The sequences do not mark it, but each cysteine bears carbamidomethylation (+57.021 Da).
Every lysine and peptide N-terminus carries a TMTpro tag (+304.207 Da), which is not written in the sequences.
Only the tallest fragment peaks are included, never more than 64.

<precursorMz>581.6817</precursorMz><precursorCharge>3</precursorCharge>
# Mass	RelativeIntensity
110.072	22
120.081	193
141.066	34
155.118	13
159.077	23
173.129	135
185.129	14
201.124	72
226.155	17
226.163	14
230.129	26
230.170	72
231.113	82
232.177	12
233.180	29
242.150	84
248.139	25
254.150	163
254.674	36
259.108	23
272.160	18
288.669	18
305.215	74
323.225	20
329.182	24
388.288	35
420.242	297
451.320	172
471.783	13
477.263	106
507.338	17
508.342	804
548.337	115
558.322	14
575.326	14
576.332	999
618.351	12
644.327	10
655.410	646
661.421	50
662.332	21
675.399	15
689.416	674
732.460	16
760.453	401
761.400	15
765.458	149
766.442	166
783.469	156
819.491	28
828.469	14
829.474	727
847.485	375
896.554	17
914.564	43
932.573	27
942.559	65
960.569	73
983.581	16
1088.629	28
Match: N(+0.98)GVIASLQFGK (99%)
Chemical formula: C67[13C]14H133N15[15N]4O22
Error: +0.5 ppm
Share of listed intensity explained: 92%
Bond coverage: 10 of 10
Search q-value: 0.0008
Taxon: Python bivittatus
Stretches of unproven order: none
Ion assignments:
| m/z | ion |
|---|---|
| 451.32 | y1+ |
| 226.16 | y1++ |
| 508.34 | y2+ |
| 254.67 | y2++ |
| 655.41 | y3+ |
| 783.47 | y4+ |
| 896.55 | y5+ |
| 983.58 | y6+ |
| 420.24 | b1+ |
| 477.26 | b2+ |
| 576.33 | b3+ |
| 689.42 | b4+ |
| 760.45 | b5+ |
| 847.49 | b6+ |
| 960.57 | b7+ |
| 1088.63 | b8+ |
| 765.46 | y4-H2O+ |
| 766.44 | y4-NH3+ |
| 558.32 | b3-H2O+ |
| 829.47 | b6-H2O+ |
| 942.56 | b7-H2O+ |
| 548.34 | a3+ |
| 661.42 | a4+ |
| 732.46 | a5+ |
| 819.49 | a6+ |
| 932.57 | a7+ |
| 141.07 | internal AS-H2O |
| 159.08 | internal AS |
| 173.13 | internal SL-CO |
| 185.13 | internal IA |
| 201.12 | internal SL |
| 242.15 | internal LQ |
| 254.15 | internal IAS-H2O |
| 272.16 | internal IAS |
| 329.18 | internal SLQ |
| 120.08 | Imm-F |
| 305.22 | tag ion |

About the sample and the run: Biological source: Python bivittatus. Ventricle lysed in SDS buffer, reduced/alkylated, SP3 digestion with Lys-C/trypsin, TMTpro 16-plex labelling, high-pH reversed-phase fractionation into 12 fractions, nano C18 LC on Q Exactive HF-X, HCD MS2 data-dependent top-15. The sample: material: heart ventricle tissue; mixed: pooled feeding timepoints (TMT multiplex). Protease: trypsin. Instrument | Q Exactive HF-X. The software merged each recognised isotope cluster into one peak at charge 1.